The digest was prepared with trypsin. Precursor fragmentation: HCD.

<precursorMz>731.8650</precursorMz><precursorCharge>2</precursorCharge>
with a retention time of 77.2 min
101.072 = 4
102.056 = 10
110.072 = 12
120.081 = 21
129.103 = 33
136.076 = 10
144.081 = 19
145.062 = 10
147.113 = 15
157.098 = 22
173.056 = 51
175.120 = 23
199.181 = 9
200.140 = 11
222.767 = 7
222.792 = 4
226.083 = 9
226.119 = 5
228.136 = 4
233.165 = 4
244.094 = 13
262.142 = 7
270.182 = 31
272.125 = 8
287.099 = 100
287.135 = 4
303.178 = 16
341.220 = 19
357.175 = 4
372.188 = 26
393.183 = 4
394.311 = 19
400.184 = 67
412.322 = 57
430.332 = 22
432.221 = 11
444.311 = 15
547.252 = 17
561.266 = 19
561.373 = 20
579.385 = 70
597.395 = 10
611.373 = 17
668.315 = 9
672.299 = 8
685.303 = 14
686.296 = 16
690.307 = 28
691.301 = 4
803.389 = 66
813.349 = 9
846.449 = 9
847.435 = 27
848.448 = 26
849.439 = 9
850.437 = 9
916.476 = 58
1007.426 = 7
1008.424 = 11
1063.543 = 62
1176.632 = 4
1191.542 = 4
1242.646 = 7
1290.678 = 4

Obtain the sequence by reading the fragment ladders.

Converting the precursor at m/z 731.8650 (2+) to neutral mass gives 1461.715 Da.

y series, read from the C-terminus, starting from water plus a proton (19.018):
y1 175.120: +156.102 = R
y2 303.178: +128.058 = Q
y3 432.221: +129.043 = E
y4 561.266: +129.045 = E
y5 690.307: +129.041 = E
y6 803.389: +113.082 = L/I
y7 916.476: +113.087 = L/I
y8 1063.543: +147.067 = F
y9 1176.632: +113.089 = L/I
y10 1290.678: +114.046 = N
Gap from the last y ion to MH+: 172.04 = perhaps D + G (order unknown)

b series from the N-terminal end, starting value H+ (1.007):
b ion 173.056: +172.049 = perhaps D + G (order unknown)
b ion 287.099: +114.043 = N
b ion 400.184: +113.085 = L/I
b ion 547.252: +147.068 = F

Reading, N- to C-terminus: [172.049]NLFLLEEEQR (unresolved stretches are given as masses). L is written for L/I.

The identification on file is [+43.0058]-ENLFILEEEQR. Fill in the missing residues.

172.049 Da is [+43.0058]-E, whose residues add up to 172.048.
Peptide mass: 1461.710 Da (calculated).

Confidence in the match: 99%
What each peak is:
101.072	Imm-Q
102.056	Imm-E
120.081	Imm-F
145.062	a1+
173.056	b1+
175.120	y1+
200.140	internal-NL-CO
228.136	internal-NL
287.099	b2+
303.178	y2+
372.188	a3+
400.184	b3+
432.221	y3+
547.252	b4+
561.266	y4+
672.299	y5-H2O+
690.307	y5+
803.389	y6+
916.476	y7+
1063.543	y8+
1176.632	y9+
1290.678	y10+